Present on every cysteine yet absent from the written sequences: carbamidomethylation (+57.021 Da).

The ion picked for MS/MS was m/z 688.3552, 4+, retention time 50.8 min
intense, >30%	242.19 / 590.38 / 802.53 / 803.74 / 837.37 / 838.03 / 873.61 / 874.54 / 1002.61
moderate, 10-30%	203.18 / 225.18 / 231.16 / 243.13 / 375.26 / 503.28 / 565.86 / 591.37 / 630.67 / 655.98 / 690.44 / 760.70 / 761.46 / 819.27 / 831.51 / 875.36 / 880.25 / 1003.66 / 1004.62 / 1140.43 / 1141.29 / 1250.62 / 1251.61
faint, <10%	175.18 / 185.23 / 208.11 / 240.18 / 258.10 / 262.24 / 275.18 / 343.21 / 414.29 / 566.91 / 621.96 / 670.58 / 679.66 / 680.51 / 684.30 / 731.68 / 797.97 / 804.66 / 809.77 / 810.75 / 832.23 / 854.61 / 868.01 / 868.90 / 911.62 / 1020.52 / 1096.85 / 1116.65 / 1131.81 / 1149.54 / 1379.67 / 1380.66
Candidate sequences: {"LQTESGEFSRQLDEKEALVSQLSR": "confident"}
Modified residues: none
Molecular formula: C116H192N34O43
Theoretical neutral mass: 2749.3883 Da
Backbone bonds with an ion: 14 of 23
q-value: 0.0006
Protein's organism: Homo sapiens
Order not shown by the fragments: L1-Q2, G6-D13, L18-V19
What each peak is:
175.18 y1
262.24 y2
375.26 y3
503.28 y4
590.38 y5
802.53 y7
873.61 y8
1002.61 y9
565.86 y10++
630.67 y11++
1096.85 y19++
731.68 y19+++
1140.43 y20++
760.70 y20+++
803.74 y21+++
837.37 y22+++
242.19 b2
343.21 b3
810.75 b14++
225.18 b2-NH3
591.37 y5 M+1

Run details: Origin (species): Homo sapiens. Sample details: material: skeletal muscle biopsy; clinical group: healthy (no neuromuscular disorder); extract: whole tissue protein lysate, tryptic digest. The digestion used trypsin. The instrument was Orbitrap Fusion Lumos, and the fragmentation method was HCD. Fragment masses are of low resolution, good to about 0.5 m/z.